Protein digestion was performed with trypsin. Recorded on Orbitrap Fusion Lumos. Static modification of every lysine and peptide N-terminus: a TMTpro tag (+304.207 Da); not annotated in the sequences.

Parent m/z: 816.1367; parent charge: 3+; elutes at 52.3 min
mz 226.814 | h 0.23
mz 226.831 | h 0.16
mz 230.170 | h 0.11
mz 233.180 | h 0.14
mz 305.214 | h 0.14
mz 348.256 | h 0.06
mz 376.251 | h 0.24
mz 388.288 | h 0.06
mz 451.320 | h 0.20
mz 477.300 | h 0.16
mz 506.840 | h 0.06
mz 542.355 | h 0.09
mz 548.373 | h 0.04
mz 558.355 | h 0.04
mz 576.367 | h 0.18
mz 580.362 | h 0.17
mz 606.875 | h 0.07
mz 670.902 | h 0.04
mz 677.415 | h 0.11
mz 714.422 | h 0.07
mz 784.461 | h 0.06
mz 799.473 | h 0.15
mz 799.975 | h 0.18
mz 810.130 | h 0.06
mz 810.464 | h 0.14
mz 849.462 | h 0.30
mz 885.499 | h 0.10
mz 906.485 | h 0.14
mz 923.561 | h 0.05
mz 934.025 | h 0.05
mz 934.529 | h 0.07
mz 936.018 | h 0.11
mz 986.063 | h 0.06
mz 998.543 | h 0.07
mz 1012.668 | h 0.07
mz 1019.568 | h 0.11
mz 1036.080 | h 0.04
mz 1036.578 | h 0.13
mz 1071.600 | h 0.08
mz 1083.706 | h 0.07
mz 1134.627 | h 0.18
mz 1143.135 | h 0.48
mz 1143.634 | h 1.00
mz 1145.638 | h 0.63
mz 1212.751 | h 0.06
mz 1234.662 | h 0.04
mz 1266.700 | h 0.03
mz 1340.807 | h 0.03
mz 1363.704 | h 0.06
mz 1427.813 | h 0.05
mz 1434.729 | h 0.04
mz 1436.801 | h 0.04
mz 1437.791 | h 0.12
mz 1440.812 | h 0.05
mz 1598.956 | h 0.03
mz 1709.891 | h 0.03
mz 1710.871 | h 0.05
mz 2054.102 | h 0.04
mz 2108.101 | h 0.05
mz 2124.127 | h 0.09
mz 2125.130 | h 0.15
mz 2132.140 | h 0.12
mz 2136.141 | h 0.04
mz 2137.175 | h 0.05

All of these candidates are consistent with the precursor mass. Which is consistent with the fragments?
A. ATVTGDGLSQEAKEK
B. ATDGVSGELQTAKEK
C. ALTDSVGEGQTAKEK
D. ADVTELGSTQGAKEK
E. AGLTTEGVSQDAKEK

Option A, ATVTGDGLSQEAKEK. How many b and y ions does each candidate match? 27 for A, 13 for B, 12 for C, 12 for D and 13 for E.

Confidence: very strong
Ion assignments: whole tag 305.214, a1 348.256, b1 376.251, y1 451.320, b2 477.300, y3²⁺ 506.840, y4²⁺ 542.355, a3 548.373, b3-H2O 558.355, b3 576.367, y2 580.362, y5²⁺ 606.875, y6²⁺ 670.902, b4 677.415, y7²⁺ 714.422, y9²⁺ 799.473, y9²⁺ 13C 799.975, parent-H2O³⁺ 810.130, parent-NH3³⁺ 810.464, b6 849.462, y11²⁺ 885.499, b7 906.485, b13²⁺ 934.025, b13²⁺ 13C 934.529, y12²⁺ 936.018, b14²⁺ 998.543, y3 1012.668, b8 1019.568, y14²⁺ 1036.080, y4 1083.706, y5 1212.751, b10 1234.662, y6 1340.807, b11 1363.704, b12 1434.729